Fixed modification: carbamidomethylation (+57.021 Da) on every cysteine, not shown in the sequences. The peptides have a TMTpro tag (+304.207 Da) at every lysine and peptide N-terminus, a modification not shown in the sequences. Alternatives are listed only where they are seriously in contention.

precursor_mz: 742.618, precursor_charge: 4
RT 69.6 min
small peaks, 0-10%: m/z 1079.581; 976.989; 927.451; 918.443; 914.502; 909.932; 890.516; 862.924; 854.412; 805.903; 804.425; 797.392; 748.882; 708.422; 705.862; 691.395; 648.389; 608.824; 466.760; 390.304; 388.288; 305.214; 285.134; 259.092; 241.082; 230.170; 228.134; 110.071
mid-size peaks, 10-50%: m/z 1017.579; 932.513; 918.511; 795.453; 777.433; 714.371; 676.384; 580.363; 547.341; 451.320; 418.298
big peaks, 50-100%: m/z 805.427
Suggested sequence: IEEEIVQNNS[+79.9663]PNHFHSQEK
Conf.: high, 99%
Elemental formula: C113[13C]14H198N31[15N]4O44P
Calculated monoisotopic mass: 2966.4421 Da
Bond coverage: 14 of 18
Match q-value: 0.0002
Protein: Zinc finger protein, putative (PF3D7_1134600, Q8II18)
Protein positions: 839-857
Assignments: 110.071 immonium H, 228.134 internal-VQ, 241.082 internal-EE-H2O, 259.092 internal-EE, 285.134 internal-HF, 305.214 intact tag, 390.304 a1, 418.298 b1, 451.320 y1, 466.760 y5^2, 547.341 b2, 580.363 y2, 608.824 y7^2, 648.389 a3, 676.384 b3, 691.395 y3-NH3, 705.862 y9-NH3^2, 708.422 y3, 714.371 y9^2, 748.882 y10-H3PO4^2, 777.433 a4, 795.453 y4, 805.427 b4, 805.903 y11-H3PO4^2, 862.924 y12-H3PO4^2, 890.516 a5, 914.502 y5-H2O, 918.511 b5, 932.513 y5, 1017.579 b6, 1079.581 y6

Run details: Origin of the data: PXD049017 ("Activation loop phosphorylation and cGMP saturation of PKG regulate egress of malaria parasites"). The sample analysed here came from Plasmodium falciparum 3D7. Experimental condition: strain: 3D7; material: schizonts; treatment: compound 2 for 2 h then washout for 15 min; extract: phosphopeptides (SMOAC TiO2 and Fe-NTA), high pH reversed-phase fraction; tmt mix: PKG-GFP control, pkg T695A and pkg T695E lines (rapamycin treated), 3 biological x 2 technical replicates; fraction: 4. Digest: trypsin. The peptide ions were fragmented by HCD; the mass spectrometer was Orbitrap Eclipse.